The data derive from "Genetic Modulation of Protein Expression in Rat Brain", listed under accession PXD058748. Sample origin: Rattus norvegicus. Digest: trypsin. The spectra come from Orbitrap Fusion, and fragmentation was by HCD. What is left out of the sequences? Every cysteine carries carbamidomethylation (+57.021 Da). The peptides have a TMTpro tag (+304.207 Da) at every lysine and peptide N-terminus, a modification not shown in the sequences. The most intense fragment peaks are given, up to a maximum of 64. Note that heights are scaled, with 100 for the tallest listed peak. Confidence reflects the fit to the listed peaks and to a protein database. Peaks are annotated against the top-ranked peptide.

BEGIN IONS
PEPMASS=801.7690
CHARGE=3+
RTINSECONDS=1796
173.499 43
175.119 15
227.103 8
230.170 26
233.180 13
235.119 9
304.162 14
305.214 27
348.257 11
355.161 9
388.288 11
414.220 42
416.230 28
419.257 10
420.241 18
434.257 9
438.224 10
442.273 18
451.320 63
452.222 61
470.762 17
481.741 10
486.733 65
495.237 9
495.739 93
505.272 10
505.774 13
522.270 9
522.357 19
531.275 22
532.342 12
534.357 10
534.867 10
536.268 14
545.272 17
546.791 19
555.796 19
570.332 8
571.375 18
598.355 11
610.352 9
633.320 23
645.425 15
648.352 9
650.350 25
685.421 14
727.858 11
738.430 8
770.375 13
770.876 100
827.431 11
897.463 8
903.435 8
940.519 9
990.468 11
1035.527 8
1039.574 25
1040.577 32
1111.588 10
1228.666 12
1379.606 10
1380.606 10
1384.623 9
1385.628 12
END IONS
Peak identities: {"y1 +K": 451.320, "y2 +A": 522.357, "y3 +Y": 685.421, "y6 +PEQ": 1039.574, "b1 +H": 442.273, "b3 +GA": 570.332, "b6 +GAE": 827.431, "b6^2+": 414.220, "b7 +I": 940.519, "b7^2+": 470.762, "b8-H2O^2+": 505.272, "b9-H2O^2+": 555.796, "internal PEQ": 355.161, "whole tag": 305.214}
Best match: HGAGAEISTVHPEQYAK
Chance of being right: 99%
Share of listed intensity explained: 23%; Species: Rattus norvegicus; Precursor neutral mass: 2402.285 Da; Order not shown by the fragments: G2-A3, G4-E6, S8-H11, P12-Q14